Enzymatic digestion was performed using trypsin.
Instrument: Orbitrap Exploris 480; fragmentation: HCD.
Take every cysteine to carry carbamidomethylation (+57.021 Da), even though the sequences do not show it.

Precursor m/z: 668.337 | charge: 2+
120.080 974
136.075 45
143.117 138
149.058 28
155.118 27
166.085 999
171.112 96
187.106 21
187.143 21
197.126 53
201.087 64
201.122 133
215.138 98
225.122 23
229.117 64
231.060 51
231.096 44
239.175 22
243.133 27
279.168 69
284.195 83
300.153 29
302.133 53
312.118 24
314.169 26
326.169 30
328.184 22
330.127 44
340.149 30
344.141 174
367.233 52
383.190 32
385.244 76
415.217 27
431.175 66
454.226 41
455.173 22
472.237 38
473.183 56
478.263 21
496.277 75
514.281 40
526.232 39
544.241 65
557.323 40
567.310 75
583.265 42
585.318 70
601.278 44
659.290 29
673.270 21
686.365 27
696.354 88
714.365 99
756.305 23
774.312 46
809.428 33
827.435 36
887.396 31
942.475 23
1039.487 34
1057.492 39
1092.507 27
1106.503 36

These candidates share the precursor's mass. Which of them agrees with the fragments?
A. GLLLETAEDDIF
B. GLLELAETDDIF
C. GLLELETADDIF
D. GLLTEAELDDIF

The answer is D.

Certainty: 99%
Peak annotations: [(166.09, "y1"), (120.08, "imm F"), (344.14, "internal LDD"), (143.12, "a2"), (201.12, "internal LD-CO"), (714.37, "b7"), (215.14, "internal LT"), (171.11, "b2"), (696.35, "b7-H2O"), (284.20, "b3"), (385.24, "b4"), (567.31, "b6-H2O"), (496.28, "b5-H2O"), (585.32, "b6"), (279.17, "y2"), (431.18, "internal TEAE"), (229.12, "internal LD"), (201.09, "internal EA"), (473.18, "internal ELDD"), (197.13, "internal LT-H2O"), (302.13, "internal TEA"), (367.23, "b4-H2O"), (231.06, "internal DD"), (330.13, "internal EAE"), (231.10, "internal TE"), (514.28, "b5"), (557.32, "a6"), (1057.49, "b10"), (827.44, "b8"), (1039.49, "b10-H2O"), (809.43, "b8-H2O"), (415.22, "internal LTEA"), (243.13, "internal EL"), (686.37, "a7"), (314.17, "internal AEL"), (312.12, "internal EAE-H2O"), (225.12, "internal EL-H2O"), (942.48, "b9"), (187.14, "internal LT-CO")]